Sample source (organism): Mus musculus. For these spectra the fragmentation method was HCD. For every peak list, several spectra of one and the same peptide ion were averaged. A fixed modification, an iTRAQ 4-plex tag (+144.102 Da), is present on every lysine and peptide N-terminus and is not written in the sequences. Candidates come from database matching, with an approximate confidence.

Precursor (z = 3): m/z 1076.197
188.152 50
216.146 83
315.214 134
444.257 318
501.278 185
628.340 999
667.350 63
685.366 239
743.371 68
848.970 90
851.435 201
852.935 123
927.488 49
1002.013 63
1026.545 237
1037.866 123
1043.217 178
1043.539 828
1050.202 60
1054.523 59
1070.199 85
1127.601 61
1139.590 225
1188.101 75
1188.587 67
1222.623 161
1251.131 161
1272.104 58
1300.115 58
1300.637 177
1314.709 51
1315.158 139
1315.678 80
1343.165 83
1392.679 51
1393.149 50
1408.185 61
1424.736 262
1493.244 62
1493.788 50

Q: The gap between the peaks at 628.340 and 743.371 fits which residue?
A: The spacing comes out at 115.031. That corresponds to aspartate (D), residue mass 115.027.

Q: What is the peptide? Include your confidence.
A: AVEGPSPS[Phospho]PEPEEKPAESLAIDPTPGTR
Estimated confidence: 0.98
Other candidates: none in contention

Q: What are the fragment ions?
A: 188.152 is a1, 216.146 is b1, 315.214 is b2, 444.257 is b3, 501.278 is b4, 628.340 is y6, 667.350 is b6-H2O, 685.366 is b6, 743.371 is y7, 848.970 is y15^2, 851.435 is b8-H3PO4, 852.935 is b14-H3PO4^2, 927.488 is y9, 1026.545 is y18^2, 1043.539 is parent-H3PO4^3, 1070.199 is parent-H2O^3, 1127.601 is y11, 1139.590 is y20^2, 1222.623 is y22-H3PO4^2, 1251.131 is b22-H3PO4^2, 1300.115 is b22^2, 1343.165 is y25-H3PO4^2, 1424.736 is y14

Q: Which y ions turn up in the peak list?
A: y6, y7, y9, y11, y14, y15, y18 and y20.

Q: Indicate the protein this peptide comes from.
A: Ras-responsive element-binding protein 1 (Rreb1, Q3UH06), residues 1445 to 1472.

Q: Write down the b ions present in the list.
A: b1, b2, b3, b4, b6 and b22.